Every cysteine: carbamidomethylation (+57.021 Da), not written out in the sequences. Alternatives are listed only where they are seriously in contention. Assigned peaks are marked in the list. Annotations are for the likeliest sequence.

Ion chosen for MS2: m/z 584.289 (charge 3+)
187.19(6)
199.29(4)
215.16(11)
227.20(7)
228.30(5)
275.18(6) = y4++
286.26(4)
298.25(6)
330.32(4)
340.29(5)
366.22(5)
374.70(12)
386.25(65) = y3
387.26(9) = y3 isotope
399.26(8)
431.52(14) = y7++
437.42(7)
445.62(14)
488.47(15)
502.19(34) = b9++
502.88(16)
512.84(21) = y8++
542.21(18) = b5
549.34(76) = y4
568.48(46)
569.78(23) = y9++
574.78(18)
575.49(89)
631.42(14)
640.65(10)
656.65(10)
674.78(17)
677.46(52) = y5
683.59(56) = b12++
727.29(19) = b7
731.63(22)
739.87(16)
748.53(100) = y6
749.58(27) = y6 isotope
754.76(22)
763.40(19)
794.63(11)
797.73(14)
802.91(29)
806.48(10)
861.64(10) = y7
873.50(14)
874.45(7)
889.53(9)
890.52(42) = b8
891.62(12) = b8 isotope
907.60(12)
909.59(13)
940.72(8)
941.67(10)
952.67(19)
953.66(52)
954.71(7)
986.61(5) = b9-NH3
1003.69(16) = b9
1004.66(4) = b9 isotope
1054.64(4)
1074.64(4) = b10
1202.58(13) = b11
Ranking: {"ANDQLANYIAQYPNR": "almost certain"}
Modified residues: none
Theoretical neutral mass: 1749.8434 Da
Explained intensity: 50%
Backbone bonds with an ion: 8 of 14
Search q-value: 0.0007
Protein: Amidohydrolase family protein (NWMN_2479, A0A0H3KJ04)
Species: Staphylococcus aureus
Precursor neutral mass: 1749.845 Da
Stretches of unproven order: A1-L5, P13-R15

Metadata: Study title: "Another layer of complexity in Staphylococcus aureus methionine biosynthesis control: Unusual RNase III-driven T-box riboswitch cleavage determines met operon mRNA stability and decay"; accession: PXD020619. The sample was obtained from Staphylococcus aureus subsp. aureus str. Newman. Recorded for this sample: strain: Newman; material: cells; medium: chemically defined medium without methionine; treatment: methionine addition after methionine deprivation; dose: 10 mM methionine. Digestion: trypsin. Fragment tolerance: 0.5 m/z.